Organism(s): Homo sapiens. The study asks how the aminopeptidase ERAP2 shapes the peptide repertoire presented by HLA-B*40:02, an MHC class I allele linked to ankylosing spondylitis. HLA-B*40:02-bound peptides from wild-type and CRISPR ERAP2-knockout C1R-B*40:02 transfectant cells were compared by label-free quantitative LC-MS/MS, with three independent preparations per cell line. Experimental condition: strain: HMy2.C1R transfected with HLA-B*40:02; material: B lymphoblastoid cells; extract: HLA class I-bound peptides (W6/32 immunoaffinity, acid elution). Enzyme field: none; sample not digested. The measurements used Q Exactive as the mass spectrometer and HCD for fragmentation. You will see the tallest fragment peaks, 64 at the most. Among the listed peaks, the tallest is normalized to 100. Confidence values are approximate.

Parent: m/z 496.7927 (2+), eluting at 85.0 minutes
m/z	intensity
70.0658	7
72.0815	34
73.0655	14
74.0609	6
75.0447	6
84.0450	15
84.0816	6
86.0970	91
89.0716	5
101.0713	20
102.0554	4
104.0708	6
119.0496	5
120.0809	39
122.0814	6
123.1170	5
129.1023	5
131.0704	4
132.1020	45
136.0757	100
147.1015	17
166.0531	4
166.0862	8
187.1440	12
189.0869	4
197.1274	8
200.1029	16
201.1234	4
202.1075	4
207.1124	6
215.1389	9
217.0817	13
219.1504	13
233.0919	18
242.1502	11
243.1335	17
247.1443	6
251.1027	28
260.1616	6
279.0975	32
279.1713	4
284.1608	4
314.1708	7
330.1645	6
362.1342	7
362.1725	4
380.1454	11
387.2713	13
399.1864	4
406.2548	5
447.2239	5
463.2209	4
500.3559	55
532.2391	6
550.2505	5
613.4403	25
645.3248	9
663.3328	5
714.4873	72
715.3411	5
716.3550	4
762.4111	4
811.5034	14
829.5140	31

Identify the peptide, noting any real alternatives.
* YDTILRVL (confidence 0.99)

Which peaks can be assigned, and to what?
132.1020 [y1], 387.2713 [y3], 500.3559 [y4], 613.4403 [y5], 714.4873 [y6], 829.5140 [y7], 279.0975 [b2], 380.1454 [b3], 762.4111 [b6], 811.5034 [y7-H2O], 406.2548 [y7-H2O^2], 362.1342 [b3-H2O], 251.1027 [a2], 187.1440 [internal TI-CO], 189.0869 [internal DT-CO], 197.1274 [internal TI-H2O], 215.1389 [internal TI], 217.0817 [internal DT], 330.1645 [internal DTI], 72.0815 [immonium V], 74.0609 [immonium T], 86.0970 [immonium L/I], 136.0757 [immonium Y]

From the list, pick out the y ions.
y1, y3, y4, y5, y6 and y7.

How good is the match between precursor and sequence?
Computed m/z 496.7924, giving +0.6 ppm error.

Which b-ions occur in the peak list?
b2, b3 and b6.